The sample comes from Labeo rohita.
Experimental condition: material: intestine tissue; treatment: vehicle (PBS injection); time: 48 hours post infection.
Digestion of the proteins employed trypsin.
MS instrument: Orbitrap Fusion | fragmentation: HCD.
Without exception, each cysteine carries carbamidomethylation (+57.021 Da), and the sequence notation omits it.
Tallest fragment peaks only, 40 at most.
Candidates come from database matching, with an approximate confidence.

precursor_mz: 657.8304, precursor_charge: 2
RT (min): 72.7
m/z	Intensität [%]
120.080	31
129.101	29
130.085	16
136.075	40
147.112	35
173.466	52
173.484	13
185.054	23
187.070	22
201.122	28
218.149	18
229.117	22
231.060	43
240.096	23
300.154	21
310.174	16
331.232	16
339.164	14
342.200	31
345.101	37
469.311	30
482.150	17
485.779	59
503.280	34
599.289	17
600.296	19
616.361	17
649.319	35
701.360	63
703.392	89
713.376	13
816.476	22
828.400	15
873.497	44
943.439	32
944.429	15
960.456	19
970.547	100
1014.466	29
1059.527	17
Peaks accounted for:
m/z 147.112: y1 +K
m/z 218.149: y2 +A
m/z 331.232: y3 +I
m/z 503.280: y5 +GD
m/z 616.361: y6 +I
m/z 703.392: y7 +S
m/z 816.476: y8 +I
m/z 873.497: y9 +G
m/z 970.547: y10 +P
m/z 485.779: y10(2+)
m/z 231.060: b2 +N[Deamidated]D
m/z 345.101: b3 +N
m/z 129.101: y1-H2O
m/z 130.085: y1-NH3
m/z 201.122: y2-NH3
m/z 482.150: b5-NH3
m/z 229.117: DI internal
m/z 300.154: DIA internal
Top candidate: N[Deamidated]DNPGISIGDIAK (highly likely, 95%)
Mods: deamidation on N1
Observed mass: 1313.646 Da